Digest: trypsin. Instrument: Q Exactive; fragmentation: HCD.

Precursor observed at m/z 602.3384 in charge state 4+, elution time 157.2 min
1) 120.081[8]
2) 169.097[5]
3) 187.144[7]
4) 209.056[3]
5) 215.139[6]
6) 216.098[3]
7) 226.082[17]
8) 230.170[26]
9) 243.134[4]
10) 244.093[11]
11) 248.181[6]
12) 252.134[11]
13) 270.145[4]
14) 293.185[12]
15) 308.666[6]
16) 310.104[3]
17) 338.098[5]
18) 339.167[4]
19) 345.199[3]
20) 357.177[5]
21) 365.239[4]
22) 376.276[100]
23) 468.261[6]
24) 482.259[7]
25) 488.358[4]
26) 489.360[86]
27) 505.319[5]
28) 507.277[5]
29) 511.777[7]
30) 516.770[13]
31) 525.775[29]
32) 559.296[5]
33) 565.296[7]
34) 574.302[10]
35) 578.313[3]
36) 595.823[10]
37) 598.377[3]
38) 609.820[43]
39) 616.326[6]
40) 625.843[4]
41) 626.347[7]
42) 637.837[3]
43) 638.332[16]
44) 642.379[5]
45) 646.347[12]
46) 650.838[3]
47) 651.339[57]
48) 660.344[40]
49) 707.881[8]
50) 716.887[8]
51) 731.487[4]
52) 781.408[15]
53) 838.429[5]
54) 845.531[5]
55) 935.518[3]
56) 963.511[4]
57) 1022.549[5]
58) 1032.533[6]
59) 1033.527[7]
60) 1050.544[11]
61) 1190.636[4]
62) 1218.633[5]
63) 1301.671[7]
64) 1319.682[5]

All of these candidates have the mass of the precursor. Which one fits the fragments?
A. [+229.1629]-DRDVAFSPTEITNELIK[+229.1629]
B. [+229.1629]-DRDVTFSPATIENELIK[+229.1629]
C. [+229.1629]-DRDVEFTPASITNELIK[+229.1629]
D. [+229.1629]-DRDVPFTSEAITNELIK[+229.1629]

Answer: B, [+229.1629]-DRDVTFSPATIENELIK[+229.1629].

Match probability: 0.99
Peak identities:
120.081	imm(F)
169.097	int PA
187.144	int TI-CO
215.139	int TI
216.098	int EN-CO
226.082	int EN-H2O
230.170	intact tag
243.134	int IE
244.093	int EN
252.134	int PAT-H2O
270.145	int PAT
308.666	b3^2+
339.167	int IEN-H2O
345.199	b1
357.177	int IEN
376.276	y1
482.259	b6^2+
489.360	y2
516.770	b7-H2O^2+
525.775	b7^2+
565.296	b8-H2O^2+
574.302	b8^2+
609.820	b9^2+
616.326	b3
651.339	b10-H2O^2+
660.344	b10^2+
707.881	b11-H2O^2+
716.887	b11^2+
731.487	y4
781.408	b12^2+
838.429	b13^2+
845.531	y5
935.518	a6
963.511	b6
1022.549	a7
1032.533	b7-H2O
1033.527	b7-H2O isotope
1050.544	b7
1190.636	a9
1218.633	b9
1301.671	b10-H2O
1319.682	b10